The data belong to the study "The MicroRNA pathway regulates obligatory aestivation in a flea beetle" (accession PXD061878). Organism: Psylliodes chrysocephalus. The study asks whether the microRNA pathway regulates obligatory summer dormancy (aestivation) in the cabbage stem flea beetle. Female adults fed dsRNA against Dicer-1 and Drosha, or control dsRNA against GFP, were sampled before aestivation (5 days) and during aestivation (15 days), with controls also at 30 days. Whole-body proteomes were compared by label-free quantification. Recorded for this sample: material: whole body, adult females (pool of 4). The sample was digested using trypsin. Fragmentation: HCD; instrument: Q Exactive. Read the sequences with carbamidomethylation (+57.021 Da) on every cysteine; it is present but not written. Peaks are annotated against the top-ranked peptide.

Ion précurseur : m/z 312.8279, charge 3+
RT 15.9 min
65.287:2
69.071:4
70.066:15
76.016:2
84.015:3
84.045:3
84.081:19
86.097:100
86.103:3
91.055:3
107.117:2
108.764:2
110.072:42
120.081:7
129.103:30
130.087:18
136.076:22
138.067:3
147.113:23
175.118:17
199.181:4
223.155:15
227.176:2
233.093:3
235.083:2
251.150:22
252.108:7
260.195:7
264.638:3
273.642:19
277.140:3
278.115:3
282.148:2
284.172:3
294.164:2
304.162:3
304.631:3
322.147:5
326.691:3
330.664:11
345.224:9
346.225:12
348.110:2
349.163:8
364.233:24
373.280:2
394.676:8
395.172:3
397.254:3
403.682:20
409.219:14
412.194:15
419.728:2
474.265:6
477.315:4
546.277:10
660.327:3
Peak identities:
175.118 y1
409.219 y3
546.277 y4
273.642 y4++
660.327 y5
330.664 y5++
412.194 y6++
264.638 y4-H2O++
322.147 y5-NH3++
403.682 y6-NH3++
252.108 internal NH
278.115 internal YN
86.097 L/I immonium
110.072 H immonium
120.081 F immonium
136.076 Y immonium
Peptide: IYNHSFR
Est. probability: 98%
Runners-up: none in contention
Matched intensity: 50%
Bonds covered: 5 of 6
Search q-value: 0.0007
Precursor neutral mass: 935.462 Da
Stretches of unproven order: S5-F6